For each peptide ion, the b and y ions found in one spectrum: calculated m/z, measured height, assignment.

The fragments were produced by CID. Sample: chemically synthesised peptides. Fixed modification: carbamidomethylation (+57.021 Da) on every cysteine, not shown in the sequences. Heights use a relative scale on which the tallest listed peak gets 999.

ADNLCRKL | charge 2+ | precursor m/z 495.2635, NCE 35
918.483[1] y7
858.425[20] b7
803.456[34] y6
730.330[44] b6
689.413[65] y5
576.329[216] y4
574.229[11] b5
459.745[105] y7^2+
429.716[40] b7^2+
416.298[58] y3
414.198[35] b4
402.231[999] y6^2+
365.669[2] b6^2+
301.114[71] b3
288.668[4] y4^2+
260.197[21] y2
187.071[90] b2

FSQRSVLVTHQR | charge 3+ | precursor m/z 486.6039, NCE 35
1155.627[1] b10
1018.568[41] b9
939.537[2] y8
917.520[149] b8
852.505[3] y7
818.452[384] b7
753.437[146] y6
705.368[297] b6
655.868[183] y11^2+
642.346[52] b11^2+
640.353[496] y5
612.352[213] y10^2+
606.299[35] b5
578.317[80] b10^2+
548.323[47] y9^2+
541.284[999] y4
519.267[44] b4
509.788[76] b9^2+
470.272[25] y8^2+
459.264[90] b8^2+
440.236[472] y3
426.756[13] y7^2+
409.730[147] b7^2+
377.222[153] y6^2+
363.166[8] b3
353.188[64] b6^2+
320.680[184] y5^2+
303.178[201] y2
271.146[192] y4^2+
260.137[6] b4^2+
235.108[21] b2
220.622[118] y3^2+
175.119[37] y1
152.092[1] y2^2+

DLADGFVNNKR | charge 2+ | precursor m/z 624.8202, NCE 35
1133.606[1] y10
1074.521[14] b10
1020.522[261] y9
949.485[432] y8
946.427[13] b9
834.458[999] y7
832.384[15] b8
777.437[222] y6
718.341[60] b7
630.368[466] y5
619.272[1] b6
567.307[557] y10^2+
537.764[6] b10^2+
531.300[552] y4
510.765[564] y9^2+
475.246[255] y8^2+
472.204[67] b5
417.733[895] y7^2+
415.182[153] b4
315.688[61] y5^2+
303.214[60] y2
300.155[105] b3
229.118[254] b2
175.119[7] y1

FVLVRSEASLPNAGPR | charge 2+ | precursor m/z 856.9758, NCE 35
1538.833[118] b15
1466.807[7] y14
1441.780[222] b14
1384.758[180] b13
1353.723[9] y13
1313.721[176] b12
1254.655[52] y12
1199.678[29] b11
1102.625[705] b10
1098.554[999] y11
1011.522[258] y10
989.541[165] b9
902.509[123] b8
882.479[975] y9
831.472[677] b7
811.442[408] y8
783.442[128] y15^2+
733.907[151] y14^2+
724.410[239] y7
721.394[41] b14^2+
702.430[87] b6
677.365[166] y13^2+
657.364[39] b12^2+
627.831[128] y12^2+
615.398[327] b5
611.326[735] y6
600.343[17] b11^2+
514.273[47] y5
506.265[15] y10^2+
495.274[13] b9^2+
459.297[56] b4
406.225[4] y8^2+
400.230[85] y4
360.228[109] b3
329.193[65] y3
272.172[26] y2
247.144[30] b2

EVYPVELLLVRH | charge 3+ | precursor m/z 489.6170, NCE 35
978.609[10] y8
879.541[3] y7
830.429[3] b7
750.498[17] y6
717.345[12] b6
656.387[31] b11^2+
637.414[5] y5
619.866[352] y10^2+
588.303[15] b5
538.335[999] y9^2+
524.330[30] y4
440.274[35] y7^2+
411.246[117] y3
392.182[11] b3
319.211[7] y5^2+
312.178[14] y2
262.669[12] y4^2+
229.118[13] b2
156.077[34] y1

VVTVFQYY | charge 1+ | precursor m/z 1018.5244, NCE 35
919.456[6] y7
837.451[999] b7
820.388[347] y6
719.340[77] y5
674.387[354] b6
620.271[239] y4
546.329[85] b5
473.203[101] y3
399.260[34] b4
345.145[32] y2
300.192[8] b3

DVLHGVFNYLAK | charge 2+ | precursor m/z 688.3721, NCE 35
1229.631[179] b11
1161.641[20] y10
1158.594[142] b10
1048.557[256] y9
1045.510[135] b9
911.499[999] y8
882.447[71] b8
854.477[138] y7
768.404[44] b7
755.409[239] y6
630.859[267] y11^2+
621.336[190] b6
615.319[12] b11^2+
608.340[66] y5
581.324[255] y10^2+
524.782[863] y9^2+
523.259[67] b9^2+
522.267[86] b5
494.297[45] y4
465.246[215] b4
456.253[14] y8^2+
441.727[18] b8^2+
378.208[14] y6^2+
331.234[25] y3
328.187[16] b3
311.171[8] b6^2+
218.150[23] y2
215.103[31] b2